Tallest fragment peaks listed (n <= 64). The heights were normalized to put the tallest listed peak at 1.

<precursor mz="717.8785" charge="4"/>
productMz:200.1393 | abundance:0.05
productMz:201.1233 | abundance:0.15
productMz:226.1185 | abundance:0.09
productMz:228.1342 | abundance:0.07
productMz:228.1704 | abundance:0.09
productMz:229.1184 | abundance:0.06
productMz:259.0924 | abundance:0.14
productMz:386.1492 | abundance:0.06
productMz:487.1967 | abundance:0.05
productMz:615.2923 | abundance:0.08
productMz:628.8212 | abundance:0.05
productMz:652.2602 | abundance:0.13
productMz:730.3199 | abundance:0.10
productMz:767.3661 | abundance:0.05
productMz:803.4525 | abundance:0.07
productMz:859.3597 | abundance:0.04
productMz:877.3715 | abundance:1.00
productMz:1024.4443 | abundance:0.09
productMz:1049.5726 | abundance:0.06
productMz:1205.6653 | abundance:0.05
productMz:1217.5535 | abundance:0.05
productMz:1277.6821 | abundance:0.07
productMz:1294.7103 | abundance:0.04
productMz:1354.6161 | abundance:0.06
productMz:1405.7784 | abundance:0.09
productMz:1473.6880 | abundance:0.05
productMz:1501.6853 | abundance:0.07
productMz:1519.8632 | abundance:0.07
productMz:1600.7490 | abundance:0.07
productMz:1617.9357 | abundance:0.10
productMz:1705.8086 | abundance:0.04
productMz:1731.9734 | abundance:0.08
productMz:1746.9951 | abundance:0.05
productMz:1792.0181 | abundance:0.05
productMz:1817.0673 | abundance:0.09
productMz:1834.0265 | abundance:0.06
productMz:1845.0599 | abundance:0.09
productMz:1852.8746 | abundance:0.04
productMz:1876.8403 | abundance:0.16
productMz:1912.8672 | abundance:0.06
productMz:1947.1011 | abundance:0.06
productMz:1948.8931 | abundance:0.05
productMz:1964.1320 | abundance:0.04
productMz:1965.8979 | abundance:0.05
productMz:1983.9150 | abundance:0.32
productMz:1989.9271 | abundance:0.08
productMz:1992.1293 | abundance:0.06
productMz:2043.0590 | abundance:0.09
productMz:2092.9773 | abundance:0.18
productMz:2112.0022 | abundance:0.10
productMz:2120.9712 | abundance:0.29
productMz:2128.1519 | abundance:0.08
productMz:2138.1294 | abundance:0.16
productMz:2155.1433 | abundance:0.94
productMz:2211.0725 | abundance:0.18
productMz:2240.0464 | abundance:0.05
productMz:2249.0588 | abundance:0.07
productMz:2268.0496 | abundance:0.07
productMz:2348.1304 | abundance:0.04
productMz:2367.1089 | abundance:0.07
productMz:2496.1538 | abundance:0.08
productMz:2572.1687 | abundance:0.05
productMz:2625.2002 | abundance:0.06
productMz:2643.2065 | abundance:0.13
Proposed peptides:
- SILQNKHLDVEKIVNLFPQC[+57.0215]TKDE (confidence 90%)
Elemental formula: C126H206N34O40S; Monoisotopic mass: 2867.4851 Da; Precursor error: -0.1 ppm; Explained intensity: 35%; Backbone bonds with an ion: 9 of 23; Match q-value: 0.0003; From protein: Secernin-3 (SCRN3, Q0VDG4); Location: 387-410; Species: Homo sapiens; Measured neutral mass: 2867.485 Da; Stretches of unproven order: S1-I2, L3-D9, V10-E11, I13-V14, P18-Q19, C20-E24
Interpreted peaks:
652.2602 y5
877.3715 y7
1024.4443 y8
201.1233 b2
1049.5726 b9
1277.6821 b11
1405.7784 b12
1617.9357 b14
1731.9734 b15
1845.0599 b16
1992.1293 b17
859.3597 y7-H2O
803.4525 b7-H2O
1294.7103 b22-H2O²⁺
1817.0673 a16
1964.1320 a17
386.1492 PQC[+57.0215] internal
487.1967 PQC[+57.0215]T internal
615.2923 PQC[+57.0215]TK internal
730.3199 PQC[+57.0215]TKD internal

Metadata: Origin (species): Homo sapiens. The peptides come from proteins digested with Glu-C. Instrument = Q Exactive. The peak lists were processed by MaxQuant, which moves fragments of known charge to their 1+ m/z.